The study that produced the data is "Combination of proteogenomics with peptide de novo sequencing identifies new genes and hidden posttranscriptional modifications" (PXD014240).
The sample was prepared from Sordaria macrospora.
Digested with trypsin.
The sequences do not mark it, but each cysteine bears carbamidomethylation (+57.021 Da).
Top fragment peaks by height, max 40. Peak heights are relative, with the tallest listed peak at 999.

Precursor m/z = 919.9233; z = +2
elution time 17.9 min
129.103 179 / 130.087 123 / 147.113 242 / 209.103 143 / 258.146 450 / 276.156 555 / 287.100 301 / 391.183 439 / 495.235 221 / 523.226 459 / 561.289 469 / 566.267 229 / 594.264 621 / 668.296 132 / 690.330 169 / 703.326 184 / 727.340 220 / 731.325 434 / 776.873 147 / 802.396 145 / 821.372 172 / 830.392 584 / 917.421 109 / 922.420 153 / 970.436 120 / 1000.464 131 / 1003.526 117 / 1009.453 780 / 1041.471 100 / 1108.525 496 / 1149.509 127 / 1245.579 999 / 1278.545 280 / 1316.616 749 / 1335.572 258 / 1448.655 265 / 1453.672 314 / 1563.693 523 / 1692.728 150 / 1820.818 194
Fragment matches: 147.113 y1 +K; 276.156 y2 +E; 391.183 y3 +D; 561.289 y5 +GI; 690.330 y6 +E; 821.372 y7 +M; 922.420 y8 +T; 1009.453 y9 +S; 1108.525 y10 +V; 1245.579 y11 +H; 1316.616 y12 +A; 1453.672 y13 +H; 727.340 y13++; 776.873 y14++ +V; 287.100 b3 +GND; 523.226 b5 +VH; 594.264 b6 +A; 731.325 b7 +H; 830.392 b8 +V; 917.421 b9 +S; 1149.509 b11 +TM; 1278.545 b12 +E; 1335.572 b13 +G; 668.296 b13++; 1448.655 b14 +I; 1563.693 b15 +D; 1692.728 b16 +E; 129.103 y1-H2O; 130.087 y1-NH3; 258.146 y2-H2O; 1000.464 b10-H2O; 495.235 a5; 566.267 a6; 703.326 a7; 802.396 a8; 209.103 int. HA
Possible peptides:
1. GNDVHAHVSTMEGIDEK: 99%
Mods: none
Molecular formula: C75H119N23O29S
Explained intensity: 96%
Bond coverage: 14 of 16
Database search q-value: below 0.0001
From protein: Fatty acid synthase subunit beta (SMACR_00840, A0A8S8ZKQ6)
Taxon: Sordaria macrospora
Neutral mass: 1837.832 Da
Stretches of unproven order: G1-D3